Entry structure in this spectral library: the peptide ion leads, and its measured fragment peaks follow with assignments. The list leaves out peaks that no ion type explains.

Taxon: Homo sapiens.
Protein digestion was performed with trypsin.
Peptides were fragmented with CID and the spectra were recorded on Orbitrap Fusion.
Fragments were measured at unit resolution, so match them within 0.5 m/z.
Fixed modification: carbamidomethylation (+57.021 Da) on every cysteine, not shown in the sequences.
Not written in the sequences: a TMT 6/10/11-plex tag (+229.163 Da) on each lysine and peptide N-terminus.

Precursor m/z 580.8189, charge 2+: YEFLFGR
175.14: 12 <y1>
215.07: 14 <y2-NH3>
365.22: 13 <a1>
379.19: 13 <y3>
393.15: 27 <b1>
492.37: 14 <y4>
494.28: 15 <a2>
522.30: 69 <b2>
523.16: 15 <b2 isotope>
572.05: 47 <precursor-H2O++>
639.37: 53 <y5>
640.33: 19 <y5 isotope>
669.32: 52 <b3>
670.28: 13 <b3 isotope>
754.47: 11 <a4>
768.43: 37 <y6>
769.41: 17 <y6 isotope>
782.40: 100 <b4>
783.48: 42 <b4 isotope>
929.55: 56 <b5>
930.56: 23 <b5 isotope>
986.49: 37 <b6>
987.57: 19 <b6 isotope>
Chance of being right: 99%

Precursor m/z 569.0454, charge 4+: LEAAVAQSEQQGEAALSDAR
246.19: 13 <y2>
361.16: 46 <y3>
362.02: 5 <y3 isotope>
448.26: 100 <y4>
449.21: 19 <y4 isotope>
561.28: 61 <y5>
562.22: 13 <y5 isotope>
614.34: 24 <b4>
615.39: 8 <b4 isotope>
628.89: 10 <b10++ or y12-H2O++>
632.43: 32 <y6>
638.07: 34 <y12++>
681.55: 28 <y13++>
703.43: 19 <y7>
704.35: 10 <y7 isotope>
713.43: 47 <b5>
714.47: 20 <b5 isotope>
721.44: 6 <b12++>
745.58: 24 <y14++>
781.00: 23 <y15++>
784.55: 8 <b6>
821.56: 22 <b14++ or y16-H2O++>
857.00: 46 <b15++>
912.47: 7 <b7>
Chance of being right: 99%

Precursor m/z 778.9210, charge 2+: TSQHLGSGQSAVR
303.23: 6 <a1>
331.27: 11 <b1>
345.30: 8 <y3>
400.32: 20 <b2-H2O>
418.21: 14 <b2>
518.40: 6 <a3>
528.34: 8 <b3-H2O>
546.39: 19 <b3>
617.26: 14 <y6>
655.35: 8 <a4>
683.29: 50 <b4>
743.27: 7 <y8-H2O>
744.38: 14 <y8-NH3>
761.46: 100 <y8>
762.43: 25 <y8 isotope>
770.11: 92 <precursor-H2O++>
796.36: 23 <b5>
853.54: 11 <b6>
874.40: 15 <y9>
875.52: 6 <y9 isotope>
922.50: 7 <b7-H2O>
940.55: 12 <b7>
969.59: 7 <a8>
1011.50: 26 <y10>
1122.67: 7 <y11-NH3>
1125.58: 7 <b9>
1139.59: 14 <y11>
1140.55: 7 <y11 isotope>
1226.62: 26 <y12>
1283.57: 8 <b11>
1382.74: 23 <b12>
1383.83: 7 <b12 isotope>
Chance of being right: 99%

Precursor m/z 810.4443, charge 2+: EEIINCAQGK
359.15: 16 <b1>
433.25: 27 <y2>
460.25: 13 <a2>
488.23: 100 <b2>
561.33: 12 <y3>
573.43: 10 <a3>
601.38: 71 <b3>
632.37: 14 <y4>
714.45: 62 <b4>
715.35: 13 <b4 isotope>
792.55: 45 <y5>
793.37: 20 <y5 isotope>
801.08: 55 <precursor-H2O++>
828.52: 14 <b5>
889.51: 13 <y6-NH3>
906.47: 88 <y6>
1019.61: 85 <y7>
1020.48: 9 <y7 isotope>
1132.74: 31 <y8>
1187.61: 14 <b8>
1244.56: 18 <b9>
1261.72: 44 <y9>
1262.62: 18 <y9 isotope>
Chance of being right: 99%

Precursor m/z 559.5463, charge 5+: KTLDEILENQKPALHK
376.31: 82 <y1>
377.23: 25 <y1 isotope>
397.93: 42 <y5++>
458.85: 30 <b4++>
513.36: 39 <y2>
514.29: 10 <y2 isotope>
523.49: 45 <b5++>
580.04: 76 <b6++>
626.45: 10 <y3>
636.72: 46 <b7++>
667.69: 100 <b11+++>
697.57: 19 <y4 or y8++>
701.16: 38 <b8++>
723.74: 46 <b13+++>
761.57: 36 <b14+++ or y9++>
794.55: 23 <y5>
795.46: 14 <y5 isotope>
Chance of being right: 99%